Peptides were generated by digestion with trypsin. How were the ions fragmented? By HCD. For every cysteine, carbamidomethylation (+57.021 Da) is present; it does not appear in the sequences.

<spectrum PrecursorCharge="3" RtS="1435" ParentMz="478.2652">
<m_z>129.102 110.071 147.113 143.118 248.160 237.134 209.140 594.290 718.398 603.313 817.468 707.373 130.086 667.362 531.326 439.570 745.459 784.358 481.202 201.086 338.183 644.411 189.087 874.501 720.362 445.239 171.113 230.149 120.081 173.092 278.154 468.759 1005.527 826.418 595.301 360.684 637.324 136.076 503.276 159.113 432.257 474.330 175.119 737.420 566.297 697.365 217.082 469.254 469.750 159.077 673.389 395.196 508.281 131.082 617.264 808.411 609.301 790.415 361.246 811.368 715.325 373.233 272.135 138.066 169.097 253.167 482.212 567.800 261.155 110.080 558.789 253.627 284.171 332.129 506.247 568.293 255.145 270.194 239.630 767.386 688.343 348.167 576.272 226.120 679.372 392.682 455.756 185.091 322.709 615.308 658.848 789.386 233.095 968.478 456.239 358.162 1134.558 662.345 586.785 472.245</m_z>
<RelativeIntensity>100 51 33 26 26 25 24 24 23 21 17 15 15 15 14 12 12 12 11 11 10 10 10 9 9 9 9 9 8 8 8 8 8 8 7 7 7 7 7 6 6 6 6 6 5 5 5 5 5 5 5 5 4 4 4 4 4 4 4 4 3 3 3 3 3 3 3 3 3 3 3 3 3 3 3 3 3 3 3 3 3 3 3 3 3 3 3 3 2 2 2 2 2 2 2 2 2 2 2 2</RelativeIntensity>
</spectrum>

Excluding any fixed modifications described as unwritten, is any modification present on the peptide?
No, there is none to report.

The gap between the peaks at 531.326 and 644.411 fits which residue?
Observed 113.085, residue mass 113.084, matched to leucine or isoleucine (L/I).

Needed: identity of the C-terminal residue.
Residue: lysine (K).

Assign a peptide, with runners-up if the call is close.
VKAEMETLVREK - 99%

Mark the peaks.
y1-H2O = 129.102, y1 = 147.113, y10²⁺ = 603.313, y1-NH3 = 130.086, y11²⁺ = 667.362, y4 = 531.326, y6 = 745.459, y5 = 644.411, y7 = 874.501, y8²⁺ = 503.276, y3 = 432.257, b7²⁺ = 395.196, y6²⁺ = 373.233, y9²⁺ = 567.800, y9-H2O²⁺ = 558.789, int AEM = 332.129, b6 = 688.343, y5²⁺ = 322.709, y11-NH3²⁺ = 658.848, b7 = 789.386

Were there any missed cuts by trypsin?
2 altogether: after K2 and R10.

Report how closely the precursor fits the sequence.
That is an error of -1.2 ppm, since the calculated m/z is 478.2658.

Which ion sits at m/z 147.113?
Assignment for m/z 147.113: y1, i.e. the last residue (K), charge 1+.

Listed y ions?
y1, y3, y4, y5, y6, y7, y8, y9, y10 and y11.